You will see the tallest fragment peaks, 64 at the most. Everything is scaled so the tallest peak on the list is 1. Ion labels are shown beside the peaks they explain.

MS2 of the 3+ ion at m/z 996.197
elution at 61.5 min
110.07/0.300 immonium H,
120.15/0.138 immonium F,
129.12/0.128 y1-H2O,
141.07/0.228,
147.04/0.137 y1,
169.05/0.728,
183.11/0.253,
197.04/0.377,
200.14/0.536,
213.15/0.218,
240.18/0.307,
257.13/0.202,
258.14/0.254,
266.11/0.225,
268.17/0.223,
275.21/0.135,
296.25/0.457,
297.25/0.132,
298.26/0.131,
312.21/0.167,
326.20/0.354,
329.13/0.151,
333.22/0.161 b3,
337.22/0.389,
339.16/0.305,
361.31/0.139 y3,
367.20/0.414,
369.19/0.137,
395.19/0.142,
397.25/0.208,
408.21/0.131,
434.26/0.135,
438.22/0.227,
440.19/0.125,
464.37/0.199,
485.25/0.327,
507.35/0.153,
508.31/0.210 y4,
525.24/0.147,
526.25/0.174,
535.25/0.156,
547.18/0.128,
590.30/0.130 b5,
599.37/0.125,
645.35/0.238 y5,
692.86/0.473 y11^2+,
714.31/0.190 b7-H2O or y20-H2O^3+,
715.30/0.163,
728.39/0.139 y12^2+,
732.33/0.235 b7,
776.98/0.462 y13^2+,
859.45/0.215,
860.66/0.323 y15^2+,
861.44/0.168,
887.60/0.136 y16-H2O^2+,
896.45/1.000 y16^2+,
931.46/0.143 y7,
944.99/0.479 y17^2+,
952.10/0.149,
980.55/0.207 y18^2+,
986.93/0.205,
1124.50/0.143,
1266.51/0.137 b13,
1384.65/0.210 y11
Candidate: FGQQEAAPVVAPAPAPAPEVQTK[Carbamidomethyl]HFTLK [likely, 70%]
Precursor neutral mass: 2985.569 Da

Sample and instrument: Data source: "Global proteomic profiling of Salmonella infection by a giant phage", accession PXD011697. The analysed material came from Salmonella phage SPN3US. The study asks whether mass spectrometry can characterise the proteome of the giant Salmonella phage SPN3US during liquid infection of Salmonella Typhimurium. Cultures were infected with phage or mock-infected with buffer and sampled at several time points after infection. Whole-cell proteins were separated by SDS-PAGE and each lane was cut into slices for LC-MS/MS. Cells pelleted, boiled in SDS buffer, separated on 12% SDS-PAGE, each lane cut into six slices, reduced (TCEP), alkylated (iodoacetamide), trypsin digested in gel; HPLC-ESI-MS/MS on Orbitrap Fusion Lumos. Conditions of this sample: material: cells; medium: M9CA medium with glucose. Digestion of the proteins employed trypsin. Instrument of acquisition: Orbitrap Fusion Lumos. Fragment masses are of low resolution, good to about 0.5 m/z.